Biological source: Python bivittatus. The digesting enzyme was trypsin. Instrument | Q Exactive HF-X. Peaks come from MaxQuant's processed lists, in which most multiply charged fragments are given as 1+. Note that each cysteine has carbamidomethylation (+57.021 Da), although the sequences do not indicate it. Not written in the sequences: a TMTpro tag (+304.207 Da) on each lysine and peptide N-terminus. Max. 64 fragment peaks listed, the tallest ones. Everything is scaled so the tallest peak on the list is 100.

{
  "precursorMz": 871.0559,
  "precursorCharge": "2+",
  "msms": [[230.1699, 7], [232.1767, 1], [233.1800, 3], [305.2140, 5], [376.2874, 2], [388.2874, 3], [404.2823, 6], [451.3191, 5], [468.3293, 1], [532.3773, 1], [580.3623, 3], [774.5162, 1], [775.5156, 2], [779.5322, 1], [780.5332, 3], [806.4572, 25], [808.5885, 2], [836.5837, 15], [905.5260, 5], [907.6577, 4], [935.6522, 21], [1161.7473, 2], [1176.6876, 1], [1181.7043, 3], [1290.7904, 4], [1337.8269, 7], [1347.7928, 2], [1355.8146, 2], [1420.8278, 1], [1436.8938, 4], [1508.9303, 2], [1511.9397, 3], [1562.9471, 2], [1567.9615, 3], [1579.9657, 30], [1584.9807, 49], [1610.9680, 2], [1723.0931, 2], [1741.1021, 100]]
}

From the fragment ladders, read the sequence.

Precursor (2+) at m/z 871.0559: neutral mass 1740.097 Da.

y-ion series, C-terminus onward, starting at 19.018 (water plus a proton):
y1 451.3191: +432.3013 = K(+304.21)
y2 580.3623: +129.0432 = E
y4 806.4572: +226.0949 = a gap, perhaps E + P
y5 905.5260: +99.0688 = V
y6 1337.8269: +432.3009 = K(+304.21)
Step from the last y ion to MH+: 403.28 = V with the terminal +304.21

b ions read from the N-terminal end; the starting point is a proton (1.007):
b1 404.2823: +403.2750 = V with the terminal +304.21
b2 836.5837: +432.3014 = K(+304.21)
b3 935.6522: +99.0685 = V
b5 1161.7473: +226.0951 = a gap, perhaps E + P
b6 1290.7904: +129.0431 = E
Beyond the last b ion, up to the whole peptide (MH+, less water): 432.30 = K(+304.21)

Together the steps give VKV[226.0951 Da]EK, with each open stretch written as its mass.

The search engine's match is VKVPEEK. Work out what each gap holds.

PE accounts for the 226.0951 gap (calc. 226.095).
Whole peptide: calculated 1740.097 Da, measured 1740.097.

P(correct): 98%
Annotation: 1741.10 -> p; 806.46 -> y4; 935.65 -> b3; 836.58 -> b2; 1337.83 -> y6; 404.28 -> b1; 451.32 -> y1; 905.53 -> y5; 305.21 -> cleaved tag; 907.66 -> a3; 1290.79 -> b6; 580.36 -> y2; 1161.75 -> b5; 376.29 -> a1; 808.59 -> a2